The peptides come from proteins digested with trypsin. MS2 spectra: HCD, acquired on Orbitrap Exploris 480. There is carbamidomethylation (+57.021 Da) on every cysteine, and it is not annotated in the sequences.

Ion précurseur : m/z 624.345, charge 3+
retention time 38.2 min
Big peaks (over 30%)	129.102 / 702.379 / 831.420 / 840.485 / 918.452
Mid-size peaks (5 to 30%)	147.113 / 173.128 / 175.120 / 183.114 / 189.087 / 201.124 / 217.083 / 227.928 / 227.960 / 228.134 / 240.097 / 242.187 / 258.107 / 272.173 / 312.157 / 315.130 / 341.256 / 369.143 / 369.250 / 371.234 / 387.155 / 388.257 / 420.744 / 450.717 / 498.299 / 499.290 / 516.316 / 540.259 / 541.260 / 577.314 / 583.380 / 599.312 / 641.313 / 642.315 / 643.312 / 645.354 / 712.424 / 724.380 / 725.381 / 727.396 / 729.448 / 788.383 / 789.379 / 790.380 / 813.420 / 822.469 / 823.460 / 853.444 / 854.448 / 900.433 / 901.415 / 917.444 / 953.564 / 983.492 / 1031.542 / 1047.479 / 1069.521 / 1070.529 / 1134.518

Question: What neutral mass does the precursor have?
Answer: 1870.013 Da, calculated as (m/z − 1.00728) × 3.

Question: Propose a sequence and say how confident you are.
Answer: IKVLEEQISEGEQQLK, high

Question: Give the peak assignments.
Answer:
129.102	y1-H2O
147.113	y1
173.128	IS-CO internal
183.114	IS-H2O internal
189.087	SE-CO internal
201.124	IS internal
217.083	SE internal
240.097	EQ-H2O internal
242.187	b2
258.107	EQ internal
315.130	GEQ internal
341.256	b3
371.234	y3-NH3
388.257	y3
420.744	b7 2+
450.717	y8-H2O 2+
499.290	y4-NH3
516.316	y4
583.380	b5
645.354	y5
702.379	y6
712.424	b6
813.420	y7-H2O
822.469	b7-H2O
823.460	b7-NH3
831.420	y7
840.485	b7
854.448	b15-NH3 2+
900.433	y8-H2O
901.415	y8-NH3
918.452	y8
953.564	b8
1031.542	y9

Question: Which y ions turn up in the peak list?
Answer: y1, y3, y4, y5, y6, y7, y8 and y9.

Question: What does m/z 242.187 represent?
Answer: m/z 242.187 is assigned as b2, that is, the first 2 residues (IK), charge 1+.

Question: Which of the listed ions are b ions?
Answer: b2, b3, b5, b6, b7 and b8.

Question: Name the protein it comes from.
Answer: Sorting nexin-4 (Snx4, G5AQ78, Heterocephalus glaber), residues 375 to 390.